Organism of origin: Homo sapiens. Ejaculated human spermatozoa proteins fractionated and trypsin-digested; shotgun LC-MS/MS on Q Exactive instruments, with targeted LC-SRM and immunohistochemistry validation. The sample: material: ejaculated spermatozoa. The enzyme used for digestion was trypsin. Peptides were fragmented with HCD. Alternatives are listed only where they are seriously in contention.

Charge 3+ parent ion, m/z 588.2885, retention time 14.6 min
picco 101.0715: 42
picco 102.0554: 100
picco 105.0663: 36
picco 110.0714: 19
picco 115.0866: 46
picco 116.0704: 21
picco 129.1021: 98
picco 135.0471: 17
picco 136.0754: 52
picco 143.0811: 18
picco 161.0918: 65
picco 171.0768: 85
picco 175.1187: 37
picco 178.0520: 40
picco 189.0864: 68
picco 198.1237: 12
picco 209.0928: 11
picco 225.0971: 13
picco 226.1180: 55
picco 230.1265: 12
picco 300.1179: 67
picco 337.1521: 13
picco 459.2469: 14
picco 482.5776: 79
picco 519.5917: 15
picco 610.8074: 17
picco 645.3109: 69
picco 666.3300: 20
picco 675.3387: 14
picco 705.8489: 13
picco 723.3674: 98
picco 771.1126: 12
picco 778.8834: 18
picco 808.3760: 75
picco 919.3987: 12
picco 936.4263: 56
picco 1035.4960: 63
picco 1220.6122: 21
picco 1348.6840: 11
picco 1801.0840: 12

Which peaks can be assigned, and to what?
175.1187 = y1, 459.2469 = y3, 230.1265 = y3 2+, 645.3109 = y5, 808.3760 = y6, 936.4263 = y7, 1035.4960 = y8, 1220.6122 = y10, 610.8074 = y10 2+, 1348.6840 = y11, 723.3674 = y12 2+, 482.5776 = y12 3+, 189.0864 = b2, 919.3987 = y7-NH3, 666.3300 = y11-NH3 2+, 778.8834 = y13-H2O 2+, 171.0768 = b2-H2O, 300.1179 = b3-H2O, 161.0918 = a2, 198.1237 = int PQ-CO, 226.1180 = int PQ, 101.0715 = Q immonium, 102.0554 = E immonium, 110.0714 = H immonium, 136.0754 = Y immonium

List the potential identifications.
  TSEPQGKVQYGEHFR, 0.99